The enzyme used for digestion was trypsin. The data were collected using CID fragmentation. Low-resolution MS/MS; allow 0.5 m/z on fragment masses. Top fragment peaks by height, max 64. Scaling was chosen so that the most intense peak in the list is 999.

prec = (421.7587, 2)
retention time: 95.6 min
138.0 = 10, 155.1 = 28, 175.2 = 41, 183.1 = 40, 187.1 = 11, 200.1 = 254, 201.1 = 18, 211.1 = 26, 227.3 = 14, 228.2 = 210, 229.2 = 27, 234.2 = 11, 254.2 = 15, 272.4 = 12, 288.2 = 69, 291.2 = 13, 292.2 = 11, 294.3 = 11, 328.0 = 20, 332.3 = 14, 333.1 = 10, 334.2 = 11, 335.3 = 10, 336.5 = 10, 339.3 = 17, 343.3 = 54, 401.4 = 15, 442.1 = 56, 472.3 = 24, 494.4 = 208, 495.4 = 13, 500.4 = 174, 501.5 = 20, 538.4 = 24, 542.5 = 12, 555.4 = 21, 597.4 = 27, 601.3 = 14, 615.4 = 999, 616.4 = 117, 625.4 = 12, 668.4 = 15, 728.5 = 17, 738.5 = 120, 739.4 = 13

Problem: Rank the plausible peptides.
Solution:
- NLDVLLR | near certain

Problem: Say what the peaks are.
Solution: y1 at 175.2, a2 at 200.1, b2-NH3 at 211.1, b2 at 228.2, y2 at 288.2, b3 at 343.3, b4 at 442.1, y4 at 500.4, y4 iso1 at 501.5, b5-NH3 at 538.4, b5 at 555.4, y5-H2O at 597.4, y5 at 615.4, y5 iso1 at 616.4

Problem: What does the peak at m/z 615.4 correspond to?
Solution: What appears at m/z 615.4 is y5, namely the last 5 residues (DVLLR), charge 1+.

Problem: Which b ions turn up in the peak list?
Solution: b2, b3, b4 and b5.

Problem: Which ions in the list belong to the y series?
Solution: y1, y2, y4 and y5.